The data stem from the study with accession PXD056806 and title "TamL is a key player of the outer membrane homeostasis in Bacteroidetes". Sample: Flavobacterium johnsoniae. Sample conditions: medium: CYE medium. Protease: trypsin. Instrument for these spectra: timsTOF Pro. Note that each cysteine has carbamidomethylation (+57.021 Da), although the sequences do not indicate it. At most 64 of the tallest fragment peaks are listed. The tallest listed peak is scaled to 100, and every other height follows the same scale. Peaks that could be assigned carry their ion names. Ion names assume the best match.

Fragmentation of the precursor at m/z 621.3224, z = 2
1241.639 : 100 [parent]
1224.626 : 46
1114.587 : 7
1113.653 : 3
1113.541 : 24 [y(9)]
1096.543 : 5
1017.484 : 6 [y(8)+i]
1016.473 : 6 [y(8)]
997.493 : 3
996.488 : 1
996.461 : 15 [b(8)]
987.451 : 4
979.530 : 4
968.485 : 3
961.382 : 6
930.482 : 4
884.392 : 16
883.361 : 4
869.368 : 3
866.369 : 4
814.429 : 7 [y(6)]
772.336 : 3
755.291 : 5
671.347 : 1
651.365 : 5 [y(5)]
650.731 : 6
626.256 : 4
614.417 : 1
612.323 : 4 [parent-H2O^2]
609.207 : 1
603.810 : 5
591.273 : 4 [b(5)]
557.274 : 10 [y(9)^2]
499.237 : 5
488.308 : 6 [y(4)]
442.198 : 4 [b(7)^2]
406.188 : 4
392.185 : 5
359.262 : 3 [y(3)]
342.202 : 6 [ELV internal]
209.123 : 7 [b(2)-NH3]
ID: KPSDYYELVK (prob. 0.99)
Modified residues: none
Calculated mass: 1240.6340 Da
Mass error: -3.0 ppm
Explained intensity: 58%
Backbone bonds with an ion: 7 of 9
Protein's organism: Flavobacterium johnsoniae